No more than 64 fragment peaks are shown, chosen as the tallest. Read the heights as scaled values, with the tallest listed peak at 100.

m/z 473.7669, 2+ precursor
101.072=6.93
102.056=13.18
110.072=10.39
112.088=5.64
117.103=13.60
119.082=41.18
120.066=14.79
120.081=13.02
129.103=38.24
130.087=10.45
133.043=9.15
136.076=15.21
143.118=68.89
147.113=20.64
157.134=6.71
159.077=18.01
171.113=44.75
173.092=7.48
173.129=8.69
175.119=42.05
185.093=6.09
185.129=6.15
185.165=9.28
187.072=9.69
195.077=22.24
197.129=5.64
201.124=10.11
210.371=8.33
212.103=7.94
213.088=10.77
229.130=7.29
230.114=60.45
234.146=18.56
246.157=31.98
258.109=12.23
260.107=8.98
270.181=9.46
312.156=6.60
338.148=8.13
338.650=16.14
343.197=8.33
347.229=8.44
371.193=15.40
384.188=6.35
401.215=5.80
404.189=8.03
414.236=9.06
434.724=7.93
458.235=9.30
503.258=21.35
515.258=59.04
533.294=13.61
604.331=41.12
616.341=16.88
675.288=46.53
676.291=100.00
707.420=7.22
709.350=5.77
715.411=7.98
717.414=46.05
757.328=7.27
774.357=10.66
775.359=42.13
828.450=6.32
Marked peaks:
147.113,y1
234.146,y2
347.229,y3
533.294,y5
604.331,y6
717.414,y7
230.114,b2
343.197,b3
414.236,b4
129.103,y1-H2O
130.087,y1-NH3
828.450,y8-NH3
212.103,b2-H2O
213.088,b2-NH3
258.109,int. AGE
371.193,int. IAGE
101.072,imm Q
102.056,imm E
Proposed peptide: TQIAGEISK
Match probability: 0.99
Chemical formula: C40H71N11O15 | Precursor mass error: +6.5 ppm | Matched intensity: 29% | Bond coverage: 6 of 8 | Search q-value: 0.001

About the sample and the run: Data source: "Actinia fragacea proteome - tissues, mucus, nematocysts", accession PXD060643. The sample analysed here came from Actinia fragacea. Sample conditions: extract: SDT buffer protein extract, trypsin digest. The peptides result from digestion with trypsin. The spectra come from Q Exactive HF, and fragmentation was by HCD.